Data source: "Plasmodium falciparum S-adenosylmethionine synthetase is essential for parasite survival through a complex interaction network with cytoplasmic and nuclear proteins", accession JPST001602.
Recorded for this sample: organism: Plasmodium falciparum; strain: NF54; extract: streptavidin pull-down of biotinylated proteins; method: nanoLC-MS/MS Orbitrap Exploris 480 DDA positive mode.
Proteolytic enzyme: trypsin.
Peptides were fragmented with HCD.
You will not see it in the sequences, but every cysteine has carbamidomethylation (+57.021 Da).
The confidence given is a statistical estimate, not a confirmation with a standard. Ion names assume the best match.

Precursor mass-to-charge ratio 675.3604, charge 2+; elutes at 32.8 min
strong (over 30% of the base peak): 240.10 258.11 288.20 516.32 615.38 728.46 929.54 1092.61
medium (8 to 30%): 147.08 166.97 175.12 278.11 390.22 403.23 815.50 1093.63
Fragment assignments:
175.12 → y1
240.10 → b2-H2O
258.11 → b2
288.20 → y2
403.23 → y3
516.32 → y4
615.38 → y5
815.50 → y7
929.54 → y8
1092.61 → y9
Candidate peptides:
1) EQYNSLVLDLR (99%)
Formula: C59H96N16O20 | Mass error: +5.6 ppm | Matched intensity: 76% | Bonds covered: 8 of 10 | Observed mass: 1348.706 Da